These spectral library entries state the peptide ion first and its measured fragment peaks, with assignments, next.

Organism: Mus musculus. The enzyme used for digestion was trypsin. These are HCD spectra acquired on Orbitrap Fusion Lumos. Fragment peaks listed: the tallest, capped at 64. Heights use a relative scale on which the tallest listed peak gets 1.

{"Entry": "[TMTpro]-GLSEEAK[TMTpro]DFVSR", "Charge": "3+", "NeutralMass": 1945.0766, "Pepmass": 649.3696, "peaks": [[120.081,0.091,"imm. F"],[149.128,0.045],[149.135,0.082],[149.141,0.097],[149.149,0.222],[149.157,0.092],[149.163,0.105],[175.119,0.195,"y1"],[178.053,0.075],[178.255,0.043],[178.265,0.125],[210.026,0.089],[230.170,0.240],[232.177,0.056],[262.152,0.060,"y2"],[277.225,0.048],[288.203,0.082],[305.215,0.121,"tag ion"],[323.225,0.128],[362.236,0.066,"b1"],[388.288,0.059],[424.269,0.070],[451.320,0.117],[466.267,0.146],[468.265,0.068],[475.320,0.098,"b2"],[508.288,0.556,"y4"],[525.256,0.634],[527.255,0.483],[557.226,0.056],[559.228,0.070],[562.353,0.061,"b3"],[582.277,0.094],[584.277,0.084],[591.198,0.438],[614.250,0.198],[616.248,0.502],[623.314,0.076,"y5"],[628.350,0.058,"y8 2+"],[643.700,0.078],[662.392,0.071,"b7 2+"],[691.397,0.060,"b4"],[719.907,0.291,"b8 2+"],[793.443,0.058,"b9 2+"],[820.440,0.074,"b5"],[821.447,0.089],[842.973,0.065,"b10 2+"],[857.963,0.058],[858.964,0.083],[884.471,0.073],[884.970,0.166],[887.479,0.073],[893.479,1.000],[895.990,0.508],[908.484,0.105],[1278.668,0.080],[1608.796,0.056],[1625.814,0.292],[1629.841,0.161],[1633.829,0.054],[1635.860,0.165],[1637.850,0.104],[1654.808,0.044],[1657.820,0.045]]}
Certainty: 99%

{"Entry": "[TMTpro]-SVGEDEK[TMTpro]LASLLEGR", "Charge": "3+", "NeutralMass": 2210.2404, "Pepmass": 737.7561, "peaks": [[120.080,0.228],[136.076,0.736],[173.150,0.088],[175.119,0.248,"y1"],[178.261,1.000],[211.144,0.122],[215.139,0.080],[230.170,0.209],[232.141,0.335,"y2"],[243.133,0.125],[305.214,0.191,"tag ion"],[374.693,0.139],[388.289,0.131],[392.246,0.105,"b1"],[442.229,0.090],[451.320,0.228],[456.224,0.261],[474.268,0.086,"y4"],[521.773,0.111],[533.301,0.149],[544.167,0.189],[547.349,0.085],[562.352,0.289],[643.234,0.140],[665.343,0.127],[674.382,0.079,"y6"],[677.380,0.309,"b4"],[710.430,0.132,"y10 2+"],[725.912,0.174],[731.745,0.094,"parent-H2O 3+"],[740.251,0.103],[745.421,0.147,"y7"],[748.379,0.461],[757.277,0.402],[766.391,0.504],[792.406,0.206,"b5"],[812.955,0.152,"b10 2+"],[834.965,0.123],[856.349,0.440],[860.969,0.115,"y13 2+"],[869.499,0.092,"b11 2+"],[901.454,0.104],[910.510,0.135,"y14 2+"],[911.443,0.186],[926.051,0.096,"b12 2+"],[927.383,0.363],[929.453,0.808],[954.024,0.108],[990.560,0.081,"b13 2+"],[991.549,0.083],[1004.949,0.078],[1017.556,0.111],[1018.558,0.130],[1020.061,0.135],[1026.056,0.534],[1028.067,0.829],[1042.546,0.339],[1056.428,0.490],[1169.511,0.468],[1263.282,0.082],[1890.979,0.120],[1894.985,0.090],[1896.999,0.087],[1898.991,0.100]]}
Certainty: 99%

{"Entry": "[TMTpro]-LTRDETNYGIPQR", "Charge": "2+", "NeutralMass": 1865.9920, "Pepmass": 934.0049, "peaks": [[103.776,0.102],[103.781,0.075],[112.087,0.058,"imm. R-NH3"],[115.087,0.046],[158.092,0.048,"y1-NH3"],[175.119,0.348,"y1"],[178.263,0.291],[211.009,0.087],[226.119,0.199,"int(PQ)"],[230.171,0.106],[286.152,0.100,"y2-NH3"],[305.214,0.088,"tag ion"],[340.198,0.095],[366.177,0.124],[383.204,0.539,"y3-NH3"],[390.304,0.043,"a1"],[400.231,0.352,"y3"],[418.298,0.096,"b1"],[570.336,0.072,"y5"],[649.339,0.057,"b8 2+"],[675.448,0.065,"b3"],[677.850,0.335,"b9 2+"],[693.458,0.063],[718.487,0.050],[720.395,0.126],[733.401,0.046,"y6"],[734.388,0.116,"b10 2+"],[773.449,0.070,"b4-NH3"],[790.477,0.209,"b4"],[810.410,0.049],[830.416,0.053,"y7-NH3"],[846.941,0.041,"b12 2+"],[847.440,0.056,"y7"],[891.521,0.073,"a5"],[902.987,0.068],[903.989,0.102],[904.471,0.041],[911.991,0.300],[916.486,0.060],[916.976,0.067],[919.520,0.062,"b5"],[925.000,0.313,"parent-H2O 2+"],[925.491,1.000,"parent-NH3 2+"],[948.489,0.181,"y8"],[1059.520,0.055,"y9-H2O"],[1077.532,0.289,"y9"],[1117.590,0.045,"b7-NH3"],[1134.605,0.074,"b7"],[1192.560,0.168,"y10"],[1269.676,0.056],[1280.652,0.044,"b8-NH3"],[1326.697,0.054,"a9"],[1337.672,0.056,"b9-NH3"],[1354.690,0.210,"b9"],[1421.766,0.039],[1422.748,0.041],[1439.781,0.600,"a10"],[1467.781,0.262,"b10"],[1648.843,0.045],[1649.843,0.079],[1664.883,0.083],[1675.838,0.044],[1692.859,0.235],[1710.891,0.075]]}
Certainty: 99%

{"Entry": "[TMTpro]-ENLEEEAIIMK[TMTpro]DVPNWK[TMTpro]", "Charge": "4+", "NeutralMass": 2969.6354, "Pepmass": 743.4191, "peaks": [[102.055,0.182,"imm. E"],[178.258,0.119],[212.103,0.155,"int(PN)"],[230.170,0.101],[232.177,0.042],[241.082,0.116,"int(EE-H2O)"],[243.134,0.040,"int(LE)"],[259.093,0.298,"int(EE)"],[263.070,0.114],[305.214,0.216,"tag ion"],[330.129,0.048,"int(EEA)"],[331.196,0.075],[370.125,0.042,"int(EEE-H2O)"],[376.154,0.081],[388.136,0.041,"int(EEE)"],[388.288,0.283],[395.717,0.166],[416.238,0.059,"y4-NH3 2+"],[424.751,0.226,"y4 2+"],[434.257,0.085,"b1"],[451.320,0.432,"y1"],[460.238,0.311],[461.303,0.042],[524.760,0.400],[548.299,0.188,"b2"],[548.338,0.209,"int(K[TMTpro]D)"],[560.278,0.241],[564.351,0.077,"int(MK[TMTpro])"],[580.364,0.081],[592.345,0.053],[616.818,0.041],[619.409,0.042],[633.388,0.038,"a3"],[637.400,0.302,"y2"],[647.406,0.079,"int(K[TMTpro]DV)"],[661.384,0.423,"b3"],[677.435,0.082,"int(IMK[TMTpro])"],[679.377,0.383,"int(MK[TMTpro]D)"],[709.407,0.107],[734.416,0.045,"y3-NH3"],[747.951,0.097,"y7 2+"],[750.450,0.075],[751.445,0.161,"y3"],[778.446,0.091,"int(MK[TMTpro]DV)"],[790.427,0.592,"b4"],[792.462,0.343,"int(IMK[TMTpro]D)"],[813.470,0.115,"y8 2+"],[822.491,0.105],[831.468,0.057,"y4-NH3"],[847.489,0.041],[848.496,1.000,"y4"],[863.007,0.042],[863.533,0.047],[870.012,0.129,"y9 2+"],[891.535,0.071],[905.548,0.076],[919.469,0.279,"b5"],[947.562,0.055,"y5"],[976.575,0.048],[1012.547,0.269,"b12 2+"],[1048.501,0.182],[1062.084,0.068,"b13 2+"],[1119.549,0.553,"b7"],[1232.635,0.124,"b8"]]}
Certainty: 99%

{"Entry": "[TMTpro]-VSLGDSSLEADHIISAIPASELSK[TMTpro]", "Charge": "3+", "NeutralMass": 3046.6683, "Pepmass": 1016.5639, "peaks": [[101.927,0.034],[110.071,0.452,"imm. H"],[120.019,0.041],[120.436,0.039],[121.300,0.046],[124.787,0.041],[144.367,0.041],[149.808,0.055],[150.466,0.043],[157.308,0.052],[158.964,0.084],[163.794,0.049],[178.258,1.000],[178.268,0.160],[205.459,0.050],[218.533,0.060],[223.155,0.069],[230.171,0.149],[233.180,0.051],[305.214,0.075,"tag ion"],[388.288,0.064],[404.283,0.201,"b1"],[433.256,0.059],[434.256,0.091,"y5 2+"],[451.319,0.265,"y1"],[481.220,0.060],[538.352,0.206,"y2"],[604.398,0.083,"b3"],[642.983,0.057],[651.435,0.117,"y3"],[713.528,0.059],[744.386,0.369],[758.385,0.694,"b12 2+"],[776.444,0.104,"b5"],[814.926,0.188,"b13 2+"],[863.475,0.098,"b6"],[871.467,0.092,"b14 2+"],[905.975,0.240,"b15-H2O 2+"],[914.983,0.150,"b15 2+"],[938.548,0.064,"y6"],[950.502,0.177,"b7"],[951.250,0.075],[1035.602,0.861,"y7"],[1215.241,0.065],[1218.505,0.066],[1263.668,0.091,"b10"],[1355.188,0.069],[1378.701,0.392,"b11"]]}
Certainty: 99%

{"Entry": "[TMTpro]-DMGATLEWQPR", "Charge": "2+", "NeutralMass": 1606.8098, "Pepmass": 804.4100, "peaks": [[101.071,0.034,"imm. Q"],[110.071,0.041],[140.082,0.041],[158.092,0.035,"y1-NH3"],[159.092,0.156,"imm. W"],[161.186,0.036],[161.298,0.042],[175.119,0.104,"y1"],[178.053,0.032],[178.254,0.047],[178.263,0.304],[210.025,0.032],[230.170,0.164],[255.145,0.260,"y2-NH3"],[272.172,0.236,"y2"],[298.119,0.067],[305.215,0.077,"tag ion"],[315.145,0.050,"int(WQ)"],[323.225,0.050],[348.257,0.042],[366.177,0.033],[381.693,0.038],[383.204,0.030,"y3-NH3"],[400.230,0.052,"y3"],[420.241,0.264,"b1"],[451.319,0.051],[551.284,0.066,"b2"],[586.310,0.404,"y4"],[608.305,0.057,"b3"],[651.346,0.036,"a4"],[679.341,0.131,"b4"],[715.353,0.053,"y5"],[736.360,0.040],[762.378,0.080,"b5-H2O"],[780.390,0.167,"b5"],[795.404,0.062,"parent-H2O 2+"],[828.438,0.075,"y6"],[865.480,0.035,"a6"],[875.460,0.034,"b6-H2O"],[893.472,0.121,"b6"],[929.481,0.069,"y7"],[994.521,0.057,"a7"],[1000.529,0.049,"y8"],[1022.515,0.353,"b7"],[1052.207,0.032],[1057.538,0.127,"y9"],[1144.546,0.039],[1188.582,0.818,"y10"],[1208.589,0.040,"b8"],[1286.583,0.043],[1303.612,0.087],[1336.654,0.058,"b9"],[1378.657,0.110],[1406.672,0.045],[1409.643,0.032],[1432.670,0.080],[1433.679,0.104],[1435.687,0.066],[1447.682,0.240],[1450.691,0.797],[1451.694,1.000],[1453.699,0.373],[1465.186,0.031],[1478.696,0.070]]}
Certainty: 99%